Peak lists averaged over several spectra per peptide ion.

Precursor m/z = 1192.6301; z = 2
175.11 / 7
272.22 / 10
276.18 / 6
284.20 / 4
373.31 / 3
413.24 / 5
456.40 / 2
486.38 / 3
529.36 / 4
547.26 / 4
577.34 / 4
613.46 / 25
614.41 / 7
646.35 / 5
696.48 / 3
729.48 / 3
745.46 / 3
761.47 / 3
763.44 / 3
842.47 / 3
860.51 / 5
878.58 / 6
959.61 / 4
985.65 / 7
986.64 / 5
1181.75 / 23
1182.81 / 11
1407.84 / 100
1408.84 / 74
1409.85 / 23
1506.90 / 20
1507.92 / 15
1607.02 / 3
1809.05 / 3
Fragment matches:
ion	m/z
y1	175.11
b3-H2O	284.20
b5	577.34
y5	613.46
y5+i	614.41
b6-H2O	646.35
b7-H2O	761.47
b8-H2O	860.51
b8	878.58
y8	985.65
y8+i	986.64
y10	1181.75
y10+i	1182.81
y12	1407.84
y12+i	1408.84
y13	1506.90
y13+i	1507.92
Sequence: LTSFQSDVVPEPVC(cam)IVPVIER
Estimated confidence: 90%
Alternative assignments: -
Molecular formula: C107H174N26O33S | Explained intensity: 79% | Cleavages seen: 7 of 20 | Order not fixed by the main ion series: L1-Q5, S6-V8, P10-E11, P12-V13, C14-V16, P17-E20

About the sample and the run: Organism of origin: Zea mays. Fragmentation was done with HCD. Fragments were measured at unit resolution, so match them within 0.5 m/z.